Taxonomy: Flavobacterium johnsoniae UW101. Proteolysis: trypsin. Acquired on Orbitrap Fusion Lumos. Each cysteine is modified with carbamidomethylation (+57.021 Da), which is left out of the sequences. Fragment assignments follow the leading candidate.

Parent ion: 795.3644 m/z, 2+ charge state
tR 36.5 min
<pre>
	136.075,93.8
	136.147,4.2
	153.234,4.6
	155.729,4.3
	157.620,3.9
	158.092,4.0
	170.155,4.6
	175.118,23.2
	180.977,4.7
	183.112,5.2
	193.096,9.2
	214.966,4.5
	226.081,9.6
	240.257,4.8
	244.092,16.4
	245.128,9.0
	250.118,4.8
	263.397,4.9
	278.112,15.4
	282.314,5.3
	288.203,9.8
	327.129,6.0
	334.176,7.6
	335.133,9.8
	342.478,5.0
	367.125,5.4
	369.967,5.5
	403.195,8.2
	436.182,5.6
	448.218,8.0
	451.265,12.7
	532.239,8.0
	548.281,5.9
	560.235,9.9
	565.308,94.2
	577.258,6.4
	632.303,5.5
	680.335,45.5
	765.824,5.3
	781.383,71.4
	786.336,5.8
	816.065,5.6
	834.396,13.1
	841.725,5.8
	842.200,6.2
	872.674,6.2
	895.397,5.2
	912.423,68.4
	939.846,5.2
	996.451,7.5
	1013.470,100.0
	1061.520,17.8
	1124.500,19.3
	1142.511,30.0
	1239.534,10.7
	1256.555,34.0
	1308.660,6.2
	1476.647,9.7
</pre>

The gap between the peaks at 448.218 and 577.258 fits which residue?
The step is 129.040; glutamate (E) has residue mass 129.043 and matches it.

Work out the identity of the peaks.
immonium Y 136.075 | y1-NH3 158.092 | y1 175.118 | int NE-H2O 226.081 | int NE 244.092 | int YN-CO 250.118 | int YN 278.112 | y2 288.203 | b3 334.176 | int GYN 335.133 | b4 448.218 | y3 451.265 | y4-NH3 548.281 | b5-NH3 560.235 | y4 565.308 | b5 577.258 | y5 680.335 | y6 781.383 | y7-NH3 895.397 | y7 912.423 | y8-NH3 996.451 | y8 1013.470 | y9-H2O 1124.500 | y9 1142.511 | y10-NH3 1239.534 | y10 1256.555 | y12 1476.647

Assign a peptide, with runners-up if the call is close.
LGYNETMTN[Deamidated]NYLR
Posterior probability: 98%

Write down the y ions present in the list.
y1, y2, y3, y4, y5, y6, y7, y8, y9, y10 and y12.

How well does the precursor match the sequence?
The calculated m/z equals 795.3669; accordingly, the error equals -3.1 ppm.

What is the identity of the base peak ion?
m/z 1013.470, ion y8, the last 8 residues (TMTNNYLR), charge 1+.

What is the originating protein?
GldJ (gldJ, A5FJM9), residues 143 to 155.